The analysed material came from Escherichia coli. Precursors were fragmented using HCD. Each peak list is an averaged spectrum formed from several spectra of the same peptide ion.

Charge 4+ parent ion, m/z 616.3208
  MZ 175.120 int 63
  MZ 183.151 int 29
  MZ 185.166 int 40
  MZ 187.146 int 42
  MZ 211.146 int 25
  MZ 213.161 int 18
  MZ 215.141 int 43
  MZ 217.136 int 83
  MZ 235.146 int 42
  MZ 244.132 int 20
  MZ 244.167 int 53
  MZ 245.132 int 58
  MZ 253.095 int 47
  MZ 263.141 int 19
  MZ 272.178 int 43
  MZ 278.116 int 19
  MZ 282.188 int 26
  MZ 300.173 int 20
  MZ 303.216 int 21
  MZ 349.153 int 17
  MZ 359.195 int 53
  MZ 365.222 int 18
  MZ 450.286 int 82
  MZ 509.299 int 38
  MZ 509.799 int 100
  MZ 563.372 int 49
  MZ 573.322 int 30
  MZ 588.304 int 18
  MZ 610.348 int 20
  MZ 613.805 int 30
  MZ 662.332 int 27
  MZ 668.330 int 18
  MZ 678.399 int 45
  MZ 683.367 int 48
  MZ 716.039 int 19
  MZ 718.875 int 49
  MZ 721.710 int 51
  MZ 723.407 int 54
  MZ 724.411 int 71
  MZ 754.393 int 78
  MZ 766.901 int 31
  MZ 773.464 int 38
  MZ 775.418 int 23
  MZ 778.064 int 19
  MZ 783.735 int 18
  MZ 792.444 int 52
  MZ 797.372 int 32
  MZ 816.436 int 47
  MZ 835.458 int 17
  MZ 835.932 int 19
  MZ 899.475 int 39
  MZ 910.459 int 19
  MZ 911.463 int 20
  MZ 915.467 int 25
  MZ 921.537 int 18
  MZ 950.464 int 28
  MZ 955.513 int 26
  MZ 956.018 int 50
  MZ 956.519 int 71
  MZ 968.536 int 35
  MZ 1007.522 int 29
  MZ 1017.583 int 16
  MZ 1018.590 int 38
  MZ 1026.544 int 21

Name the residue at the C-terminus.
Residue: arginine (R).

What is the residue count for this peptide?
The peptide has 19 residues.

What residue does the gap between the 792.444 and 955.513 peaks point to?
Observed difference: 163.069. Matching residue: tyrosine (Y). Residue mass: 163.063.

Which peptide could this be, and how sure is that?
1. LWDHLEERFPLAYNDLFKR (99%)

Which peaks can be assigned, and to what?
[(175.12, "y1 +R"), (303.22, "y2 +K"), (450.29, "y3 +F"), (563.37, "y4 +L"), (282.19, "y4^2+"), (678.40, "y5 +D"), (792.44, "y6 +N"), (955.51, "y7 +Y"), (1026.54, "y8 +A"), (899.48, "y14^2+"), (956.02, "y15^2+ +L"), (683.37, "y16^3+ +H"), (721.71, "y17^3+ +D"), (783.74, "y18^3+ +W"), (300.17, "b2 +LW"), (613.81, "b9^2+"), (662.33, "b10^2+ +P"), (718.88, "b11^2+ +L"), (754.39, "b12^2+ +A"), (835.93, "b13^2+ +Y"), (950.46, "b15^2+ +ND"), (217.14, "y3-NH3^2+"), (775.42, "y6-NH3"), (272.18, "a2"), (183.15, "internal PL-CO"), (211.15, "internal PL"), (245.13, "internal FP"), (253.10, "internal DH"), (278.12, "internal YN"), (349.15, "internal AYN"), (956.52, "y15^2+ iso1")]

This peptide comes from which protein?
Soluble lytic murein transglycosylase (slt, P0AGC3), residues 468 to 486.

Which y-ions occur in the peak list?
y1, y2, y3, y4, y5, y6, y7, y8, y14, y15, y16, y17 and y18.

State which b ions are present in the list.
b2, b9, b10, b11, b12, b13 and b15.